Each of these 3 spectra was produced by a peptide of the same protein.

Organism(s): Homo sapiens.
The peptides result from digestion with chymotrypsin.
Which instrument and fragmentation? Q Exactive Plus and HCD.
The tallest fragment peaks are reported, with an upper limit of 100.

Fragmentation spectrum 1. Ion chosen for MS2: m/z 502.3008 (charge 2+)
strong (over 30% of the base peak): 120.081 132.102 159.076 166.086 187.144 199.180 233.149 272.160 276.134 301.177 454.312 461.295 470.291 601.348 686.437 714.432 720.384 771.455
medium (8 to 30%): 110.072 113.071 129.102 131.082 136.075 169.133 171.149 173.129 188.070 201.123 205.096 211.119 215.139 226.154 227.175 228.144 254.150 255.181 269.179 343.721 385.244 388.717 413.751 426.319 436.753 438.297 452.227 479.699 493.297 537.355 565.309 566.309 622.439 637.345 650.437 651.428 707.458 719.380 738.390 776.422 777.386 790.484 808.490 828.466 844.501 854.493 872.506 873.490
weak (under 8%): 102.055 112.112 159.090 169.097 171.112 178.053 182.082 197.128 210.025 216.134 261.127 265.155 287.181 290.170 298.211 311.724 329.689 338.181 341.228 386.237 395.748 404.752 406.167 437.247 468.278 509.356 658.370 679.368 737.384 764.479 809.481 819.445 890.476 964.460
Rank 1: ARIIM(+15.99)IGTL, confident, 99%
Marked peaks: 132.102 [y1], 211.119 [b2-NH3], 215.139 [y2-H2O], 228.144 [b2], 233.149 [y2], 272.160 [y3-H2O], 290.170 [y3], 301.177 [b5^2], 341.228 [b3], 385.244 [y4-H2O], 426.319 [a4], 436.753 [b8^2], 454.312 [b4], 493.297 [prec-H2O^2], 601.348 [b5], 650.437 [b6-CH4SO], 686.437 [a6], 707.458 [b7-CH4SO], 714.432 [b6], 771.455 [b7], 844.501 [a8], 854.493 [b8-H2O], 872.506 [b8]

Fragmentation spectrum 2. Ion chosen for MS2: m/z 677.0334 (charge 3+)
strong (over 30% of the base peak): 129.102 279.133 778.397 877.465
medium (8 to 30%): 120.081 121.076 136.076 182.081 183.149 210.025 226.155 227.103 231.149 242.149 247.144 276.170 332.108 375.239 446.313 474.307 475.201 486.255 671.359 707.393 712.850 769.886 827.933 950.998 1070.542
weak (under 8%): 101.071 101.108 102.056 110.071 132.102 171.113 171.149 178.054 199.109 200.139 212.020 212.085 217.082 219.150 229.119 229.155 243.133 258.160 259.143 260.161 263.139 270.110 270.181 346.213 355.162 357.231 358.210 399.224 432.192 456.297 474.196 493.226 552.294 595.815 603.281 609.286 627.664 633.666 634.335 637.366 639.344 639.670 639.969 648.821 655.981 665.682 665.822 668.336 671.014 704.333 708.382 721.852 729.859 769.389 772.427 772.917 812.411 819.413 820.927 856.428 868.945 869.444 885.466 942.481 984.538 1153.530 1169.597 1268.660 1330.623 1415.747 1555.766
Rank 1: KFVVPKPRSEC(+57.02)SKPEQL, confident, 99%
Marked peaks: 101.071 [imm Q], 101.108 [a1], 102.056 [imm E], 120.081 [imm F], 132.102 [y1], 199.109 [internal-PE-CO], 217.082 [internal-SE], 219.150 [internal-FV-CO], 226.155 [internal-PK], 227.103 [internal-PE], 242.149 [y2-H2O], 243.133 [y2-NH3], 247.144 [internal-FV], 258.160 [b2-H2O], 259.143 [b2-NH3], 260.161 [y2], 276.170 [b2], 346.213 [internal-FVV], 355.162 [internal-PEQ], 357.231 [b3-H2O], 358.210 [b3-NH3], 375.239 [b3], 446.313 [a4], 456.297 [b4-H2O], 474.307 [b4], 486.255 [y4], 552.294 [y14^3], 634.335 [y16^3], 665.822 [y11^2], 671.359 [prec-NH3^3], 708.382 [b12^2], 769.389 [y13-H2O^2], 769.886 [y13-NH3^2], 772.427 [b13^2], 778.397 [y13^2], 819.413 [y14-NH3^2], 827.933 [y14^2], 868.945 [y15-NH3^2], 869.444 [y15-NH3^2 iso1], 877.465 [y15^2], 885.466 [b15^2], 942.481 [y16-NH3^2], 950.998 [y16^2], 1415.747 [b12]

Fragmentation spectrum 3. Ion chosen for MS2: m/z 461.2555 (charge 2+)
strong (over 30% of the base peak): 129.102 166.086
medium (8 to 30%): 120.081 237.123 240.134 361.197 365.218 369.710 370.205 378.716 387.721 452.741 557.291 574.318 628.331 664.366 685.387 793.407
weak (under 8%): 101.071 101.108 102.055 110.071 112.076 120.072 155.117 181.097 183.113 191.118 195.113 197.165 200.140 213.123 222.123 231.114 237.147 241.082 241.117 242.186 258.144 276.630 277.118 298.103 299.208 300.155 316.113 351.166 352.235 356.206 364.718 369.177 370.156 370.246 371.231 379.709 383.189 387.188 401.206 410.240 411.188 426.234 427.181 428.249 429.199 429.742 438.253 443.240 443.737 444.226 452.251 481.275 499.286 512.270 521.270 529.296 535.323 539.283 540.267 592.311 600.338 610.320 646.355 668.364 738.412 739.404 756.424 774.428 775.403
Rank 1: KEEGLKAF, confident, 99%
Marked peaks: 101.108 [a1], 102.055 [imm E], 120.081 [imm F], 166.086 [y1], 200.140 [internal-KA], 237.123 [y2], 240.134 [b2-H2O], 241.117 [b2-NH3], 242.186 [internal-LK], 258.144 [b2], 298.103 [internal-EEG-H2O], 299.208 [internal-GLK], 300.155 [internal-EGL], 316.113 [internal-EEG], 365.218 [y3], 369.177 [b3-H2O], 369.710 [b7-H2O^2], 370.156 [b3-NH3], 370.205 [b7-NH3^2], 370.246 [internal-GLKA], 378.716 [b7^2], 387.188 [b3], 427.181 [b4-NH3], 428.249 [internal-EGLK], 429.199 [internal-EEGL], 452.251 [prec-H2O^2], 452.741 [prec-NH3^2], 529.296 [a5], 535.323 [y5], 539.283 [b5-H2O], 540.267 [b5-NH3], 557.291 [b5], 646.355 [y6-H2O], 664.366 [y6], 668.364 [b6-NH3], 685.387 [b6], 738.412 [b7-H2O], 739.404 [b7-NH3], 756.424 [b7], 775.403 [y7-H2O], 793.407 [y7]

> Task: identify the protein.
Solute carrier family 25 member 3 (SLC25A3, Q00325).

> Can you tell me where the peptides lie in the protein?
KEEGLKAF (209-216), KFVVPKPRSECSKPEQL (247-263), ARIIMIGTL (317-325).

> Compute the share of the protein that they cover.
Of 362 residues, they cover 34 (9%).